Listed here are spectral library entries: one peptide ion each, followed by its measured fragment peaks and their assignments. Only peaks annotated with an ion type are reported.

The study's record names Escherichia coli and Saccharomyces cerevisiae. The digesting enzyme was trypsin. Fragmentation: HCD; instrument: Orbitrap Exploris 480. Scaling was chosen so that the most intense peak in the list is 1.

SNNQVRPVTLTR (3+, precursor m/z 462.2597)
175.119 | 0.217 "y1" / 184.073 | 0.072 "b2-H2O" / 185.056 | 0.158 "b2-NH3" / 201.123 | 0.078 "internal VT" / 202.082 | 0.317 "b2" / 259.140 | 0.073 "y2-NH3" /
276.166 | 0.101 "y2" / 299.099 | 0.144 "b3-NH3" / 316.127 | 0.058 "b3" / 343.717 | 0.055 "y6++" / 389.251 | 0.096 "y3" / 421.764 | 0.445 "y7++" /
471.299 | 0.454 "y8++" / 490.297 | 0.265 "y4" / 526.817 | 0.145 "y9-NH3++" / 535.325 | 0.406 "y9++" / 583.835 | 0.278 "y10-NH3++" / 592.350 | 1.000 "y10++" /
640.857 | 0.132 "y11-NH3++" / 649.372 | 0.202 "y11++" / 686.420 | 0.440 "y6"
Certainty: firm, 99%